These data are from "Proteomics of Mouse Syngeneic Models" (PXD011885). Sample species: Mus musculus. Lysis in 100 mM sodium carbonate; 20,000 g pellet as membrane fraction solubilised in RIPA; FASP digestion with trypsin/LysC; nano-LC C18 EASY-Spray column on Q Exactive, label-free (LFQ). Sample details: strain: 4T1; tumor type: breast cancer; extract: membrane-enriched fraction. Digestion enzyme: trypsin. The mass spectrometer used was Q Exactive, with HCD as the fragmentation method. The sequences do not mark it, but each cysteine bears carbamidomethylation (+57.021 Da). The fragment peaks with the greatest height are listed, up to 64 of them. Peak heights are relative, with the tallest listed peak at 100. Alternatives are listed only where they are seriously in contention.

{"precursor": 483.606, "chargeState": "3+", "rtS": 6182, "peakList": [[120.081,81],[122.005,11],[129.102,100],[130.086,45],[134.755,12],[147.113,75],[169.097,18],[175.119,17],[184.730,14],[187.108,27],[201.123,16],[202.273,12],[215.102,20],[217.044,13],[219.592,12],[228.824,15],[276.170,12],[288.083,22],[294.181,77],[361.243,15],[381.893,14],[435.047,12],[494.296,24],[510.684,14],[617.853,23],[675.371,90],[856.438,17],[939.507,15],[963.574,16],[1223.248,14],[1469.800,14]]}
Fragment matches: 147.113 y1, 294.181 y2, 494.296 y4, 963.574 y8, 617.853 y11²⁺, 675.371 y12²⁺, 215.102 b2, 856.438 b8, 129.102 y1-H2O, 130.086 y1-NH3, 276.170 y2-H2O, 187.108 a2, 201.123 internal SI, 288.083 internal DDG, 120.081 F immonium
Suggested sequence: VDDGVKEIVSIFK, probability 0.99
Chemical formula: C66H109N15O21; Calculated mass: 1447.7922 Da; Bonds covered: 7 of 12; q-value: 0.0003; Protein match: GPI ethanolamine phosphate transferase 1 (Pign, Q9R1S3); Residues: 234-246; Organism: Mus musculus; Residues the ladder does not order: D3-V5, K6-I8, S10-I11